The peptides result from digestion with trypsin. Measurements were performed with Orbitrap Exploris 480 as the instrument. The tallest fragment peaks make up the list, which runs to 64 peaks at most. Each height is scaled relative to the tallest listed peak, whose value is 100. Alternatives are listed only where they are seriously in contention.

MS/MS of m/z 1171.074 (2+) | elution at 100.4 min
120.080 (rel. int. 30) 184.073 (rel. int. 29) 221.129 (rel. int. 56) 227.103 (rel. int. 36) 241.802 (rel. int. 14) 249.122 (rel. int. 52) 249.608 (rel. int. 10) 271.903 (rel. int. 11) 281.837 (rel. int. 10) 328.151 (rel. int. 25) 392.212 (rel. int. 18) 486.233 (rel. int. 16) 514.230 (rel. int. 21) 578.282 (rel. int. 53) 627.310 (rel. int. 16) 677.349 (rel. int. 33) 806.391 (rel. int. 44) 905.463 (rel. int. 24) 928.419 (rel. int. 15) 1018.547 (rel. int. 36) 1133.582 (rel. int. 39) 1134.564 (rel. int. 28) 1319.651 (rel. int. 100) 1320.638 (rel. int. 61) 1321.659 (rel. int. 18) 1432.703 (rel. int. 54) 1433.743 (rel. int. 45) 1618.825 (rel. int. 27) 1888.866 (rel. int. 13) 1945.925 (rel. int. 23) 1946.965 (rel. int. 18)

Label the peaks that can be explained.
imm F (120.08), a2 (221.13), int(PE) (227.10), b2 (249.12), int(PET) (328.15), y4 (392.21), int(PETW) (514.23), y6 (578.28), y7 (677.35), y8 (806.39), y9 (905.46), y10 (1018.55), y11 (1133.58), y12 (1319.65), y13 (1432.70), y14 (1618.83), y17 (1945.93)

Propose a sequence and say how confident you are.
TFFPETWIWDLVEVGESGTK
ID confidence: 99%

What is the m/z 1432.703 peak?
That peak, m/z 1432.703, is y13: the last 13 residues (IWDLVEVGESGTK), charge 1+.

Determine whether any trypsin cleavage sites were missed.
It has none.